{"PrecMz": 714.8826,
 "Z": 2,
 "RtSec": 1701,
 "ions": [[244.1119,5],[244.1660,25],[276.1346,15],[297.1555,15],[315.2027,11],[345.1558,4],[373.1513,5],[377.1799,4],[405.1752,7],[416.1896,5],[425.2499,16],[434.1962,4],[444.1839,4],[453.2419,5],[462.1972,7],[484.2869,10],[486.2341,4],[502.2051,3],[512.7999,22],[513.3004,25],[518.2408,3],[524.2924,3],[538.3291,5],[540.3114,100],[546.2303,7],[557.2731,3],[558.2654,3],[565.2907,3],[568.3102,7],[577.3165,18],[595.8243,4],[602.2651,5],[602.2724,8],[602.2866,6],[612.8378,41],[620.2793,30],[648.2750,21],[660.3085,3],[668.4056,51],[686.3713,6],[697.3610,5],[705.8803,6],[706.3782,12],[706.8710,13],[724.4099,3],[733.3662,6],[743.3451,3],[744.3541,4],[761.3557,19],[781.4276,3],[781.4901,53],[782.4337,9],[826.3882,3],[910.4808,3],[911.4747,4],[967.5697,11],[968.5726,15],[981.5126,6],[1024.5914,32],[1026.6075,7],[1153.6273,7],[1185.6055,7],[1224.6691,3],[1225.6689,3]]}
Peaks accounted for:
244.1660: y2
276.1346: b3
297.1555: int. PQA
315.2027: y3
373.1513: int. EGW
377.1799: a4
405.1752: b4
425.2499: y4-H2O
444.1839: b5-H2O
462.1972: b5
484.2869: y8++
486.2341: int. EGWI
512.7999: y9++
513.3004: y9++ isotope
540.3114: y5
568.3102: y10-H2O++
577.3165: y10++
612.8378: y11++
620.2793: a6
648.2750: b6
668.4056: y6
686.3713: y12++
705.8803: prec-H2O++
733.3662: a7
743.3451: b7-H2O
761.3557: b7
781.4901: y7
967.5697: y8
1024.5914: y9
1153.6273: y10
1185.6055: b11
1224.6691: y11
1225.6689: y11 isotope
Leading candidate: GFAEGWIKPQAPK
P(correct): 99%
Modified residues: none | Elemental formula: C68H101N17O17 | Calculated mass: 1427.7561 Da | Intensity explained: 78% | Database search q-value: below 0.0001

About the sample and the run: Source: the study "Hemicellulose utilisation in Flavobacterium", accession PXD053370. Species sampled: Flavobacterium sp. F52. Sample details: strain: DSM2064 (UW101); material: whole cells; medium: minimal A medium with glucose. Cleaved with trypsin. Acquisition instrument: Orbitrap Fusion.